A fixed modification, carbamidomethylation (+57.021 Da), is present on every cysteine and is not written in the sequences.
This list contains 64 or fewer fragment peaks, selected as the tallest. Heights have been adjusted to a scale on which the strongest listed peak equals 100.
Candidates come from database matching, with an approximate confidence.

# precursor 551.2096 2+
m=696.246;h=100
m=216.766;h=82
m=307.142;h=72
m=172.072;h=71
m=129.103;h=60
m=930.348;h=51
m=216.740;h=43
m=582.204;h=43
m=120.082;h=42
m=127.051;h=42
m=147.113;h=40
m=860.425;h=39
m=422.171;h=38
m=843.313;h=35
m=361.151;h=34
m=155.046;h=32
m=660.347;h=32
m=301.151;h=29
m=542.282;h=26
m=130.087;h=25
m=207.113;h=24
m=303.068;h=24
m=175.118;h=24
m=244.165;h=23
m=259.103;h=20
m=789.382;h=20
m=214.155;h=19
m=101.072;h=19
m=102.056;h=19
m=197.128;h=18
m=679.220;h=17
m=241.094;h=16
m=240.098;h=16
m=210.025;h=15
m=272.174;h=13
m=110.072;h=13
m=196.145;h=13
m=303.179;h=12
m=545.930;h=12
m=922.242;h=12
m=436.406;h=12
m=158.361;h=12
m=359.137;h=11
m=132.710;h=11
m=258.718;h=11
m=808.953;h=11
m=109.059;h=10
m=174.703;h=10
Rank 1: GNSFNCDCK [almost certain]
Mods: only the fixed ones
Calculated mass: 1100.4015 Da
Precursor error: +2.8 ppm
Matched intensity: 48%
Bond coverage: 7 of 8
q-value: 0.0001
Source protein: Leucine-rich glioma-inactivated protein 1 (LGI1, O95970)
Location: 172-180
Precursor neutral mass: 1100.405 Da
Labelled peaks: [(120.082, "Imm-F"), (129.103, "y1-H2O"), (130.087, "y1-NH3"), (147.113, "y1"), (155.046, "b2-NH3"), (172.072, "b2"), (241.094, "b3-H2O"), (259.103, "b3"), (307.142, "y2"), (422.171, "y3"), (582.204, "y4"), (679.220, "y5-NH3"), (696.246, "y5"), (843.313, "y6"), (930.348, "y7")]

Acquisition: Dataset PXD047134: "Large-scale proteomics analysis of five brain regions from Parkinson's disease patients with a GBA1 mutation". The sample was taken from Homo sapiens. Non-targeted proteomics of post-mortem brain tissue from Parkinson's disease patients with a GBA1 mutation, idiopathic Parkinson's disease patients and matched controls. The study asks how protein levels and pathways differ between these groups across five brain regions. Recorded for this sample: material: brain tissue; clinical group: idiopathic Parkinson's disease. Protease for the digest: trypsin. Recorded with HCD fragmentation (instrument: Q Exactive HF).